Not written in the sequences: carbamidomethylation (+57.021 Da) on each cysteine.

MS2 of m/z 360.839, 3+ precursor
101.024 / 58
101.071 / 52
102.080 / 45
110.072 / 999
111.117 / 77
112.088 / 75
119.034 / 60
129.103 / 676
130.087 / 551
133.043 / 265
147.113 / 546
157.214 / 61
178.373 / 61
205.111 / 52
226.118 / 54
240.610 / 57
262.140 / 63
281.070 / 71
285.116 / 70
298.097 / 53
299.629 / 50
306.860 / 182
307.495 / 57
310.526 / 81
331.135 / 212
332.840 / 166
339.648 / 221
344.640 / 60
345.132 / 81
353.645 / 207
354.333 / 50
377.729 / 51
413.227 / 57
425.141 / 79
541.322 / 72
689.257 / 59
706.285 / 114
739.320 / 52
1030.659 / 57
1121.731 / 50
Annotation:
y1+ 147.11
y2+ 262.14
y7+++ 307.50
b2+ 298.10
b4++ 285.12
b5+ 706.29
b5++ 353.65
y1-H2O+ 129.10
y1-NH3+ 130.09
b5-NH3+ 689.26
b5-H2O++ 344.64
b5-NH3++ 345.13
a1+ 133.04
imm. H 110.07
imm. R-NH3 112.09
Possible sequences:
- CHRDHLDK (confident, 99%)
Mods: only the fixed ones
Molecular formula: C43H69N17O14S
Calculated monoisotopic mass: 1079.4931 Da
Bond coverage: 6 of 7

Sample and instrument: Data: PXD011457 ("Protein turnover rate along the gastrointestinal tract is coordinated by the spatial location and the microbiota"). Organism(s): Mus musculus. Sample conditions: treatment: germ-free. The proteins underwent trypsin digestion. Fragmentation type: HCD.